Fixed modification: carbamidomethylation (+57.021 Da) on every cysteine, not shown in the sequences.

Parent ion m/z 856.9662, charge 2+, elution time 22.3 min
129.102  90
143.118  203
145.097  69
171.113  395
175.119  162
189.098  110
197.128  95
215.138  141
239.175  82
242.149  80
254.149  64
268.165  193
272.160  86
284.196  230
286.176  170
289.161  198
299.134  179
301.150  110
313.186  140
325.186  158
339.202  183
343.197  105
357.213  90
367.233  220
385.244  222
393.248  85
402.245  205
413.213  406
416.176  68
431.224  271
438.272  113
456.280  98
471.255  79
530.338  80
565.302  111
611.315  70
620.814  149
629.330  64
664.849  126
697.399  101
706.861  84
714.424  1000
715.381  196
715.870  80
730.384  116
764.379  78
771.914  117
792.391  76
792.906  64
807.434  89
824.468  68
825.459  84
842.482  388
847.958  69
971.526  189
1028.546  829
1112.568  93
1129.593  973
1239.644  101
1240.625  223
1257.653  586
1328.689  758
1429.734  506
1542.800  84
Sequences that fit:
1. VALTAQTGEQPSKINR (confidence 99%)
PTMs: none; Error: -2.2 ppm
Fragment assignments:
- y6, 714.424
- y10, 1129.593
- y9, 1028.546
- y12, 1328.689
- y11, 1257.653
- y13, 1429.734
- b2, 171.113
- y7, 842.482
- b3, 284.196
- y11-NH3, 1240.625
- b4, 385.244
- b4-H2O, 367.233
- y3, 402.245
- a2, 143.118
- y2, 289.161
- internal ALT-H2O, 268.165
- y8, 971.526
- internal ALT, 286.176
- y1, 175.119
- y11-NH3 2+, 620.814
- internal LT, 215.138
- internal PSK, 313.186
- y12 2+, 664.849
- y14 2+, 771.914
- b5-H2O, 438.272
- y10 2+, 565.302
- internal TAQ, 301.150
- y11-H2O, 1239.644
- y6-NH3, 697.399
- b5, 456.280
- internal LT-H2O, 197.128
- y10-NH3, 1112.568
- internal ALTA, 357.213
- y15 2+, 807.434
- y13-NH3 2+, 706.861
- y7-NH3, 825.459
- y4, 530.338
- prec-H2O 2+, 847.958
- y7-H2O, 824.468
- internal QTGE, 416.176
- y11 2+, 629.330

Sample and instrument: The biological source of the sample is Homo sapiens. Sample conditions: clinical group: histologically normal; time: fetal; material: testis; extract: basic reversed-phase peptide fractionation; method: basic reversed-phase fractionation, LTQ Orbitrap Elite; fraction: 22. The protease used was trypsin. Tandem mass spectra were obtained by HCD.